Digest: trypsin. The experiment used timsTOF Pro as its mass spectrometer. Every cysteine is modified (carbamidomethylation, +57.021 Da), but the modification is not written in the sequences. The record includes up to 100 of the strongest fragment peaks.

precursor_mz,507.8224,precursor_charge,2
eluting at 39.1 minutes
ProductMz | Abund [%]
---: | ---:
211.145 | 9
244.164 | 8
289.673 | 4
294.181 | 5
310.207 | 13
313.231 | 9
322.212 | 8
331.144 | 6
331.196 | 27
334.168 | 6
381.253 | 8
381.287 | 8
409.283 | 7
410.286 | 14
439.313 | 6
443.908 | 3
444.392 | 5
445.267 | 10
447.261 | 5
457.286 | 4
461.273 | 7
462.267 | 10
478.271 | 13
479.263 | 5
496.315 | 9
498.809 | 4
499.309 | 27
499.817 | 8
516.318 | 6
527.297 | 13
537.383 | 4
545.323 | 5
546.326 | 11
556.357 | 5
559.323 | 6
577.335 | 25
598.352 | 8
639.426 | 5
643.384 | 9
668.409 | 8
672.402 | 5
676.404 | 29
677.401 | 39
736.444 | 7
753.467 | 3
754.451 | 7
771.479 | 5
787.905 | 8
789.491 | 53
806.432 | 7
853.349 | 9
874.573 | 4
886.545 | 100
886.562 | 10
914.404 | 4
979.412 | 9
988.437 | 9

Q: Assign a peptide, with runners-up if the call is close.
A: KPLVVFSPK
Confidence in the match: 0.99

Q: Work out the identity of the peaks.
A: 211.145: b4-NH3²⁺, 244.164: y2, 322.212: b3-NH3, 331.196: y3, 409.283: PLVV internal, 478.271: y4, 498.809: prec-H2O²⁺, 499.309: prec-NH3²⁺, 537.383: b5, 559.323: y5-H2O, 577.335: y5, 643.384: PLVVFS internal, 676.404: y6, 753.467: b7-H2O, 754.451: b7-NH3, 771.479: b7, 789.491: y7, 886.545: y8

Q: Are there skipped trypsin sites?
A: It has none.

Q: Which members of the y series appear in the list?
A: y2, y3, y4, y5, y6, y7 and y8.

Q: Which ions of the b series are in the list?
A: b5 and b7.

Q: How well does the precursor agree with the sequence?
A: Theory gives m/z 507.8210; the error is then +2.8 ppm.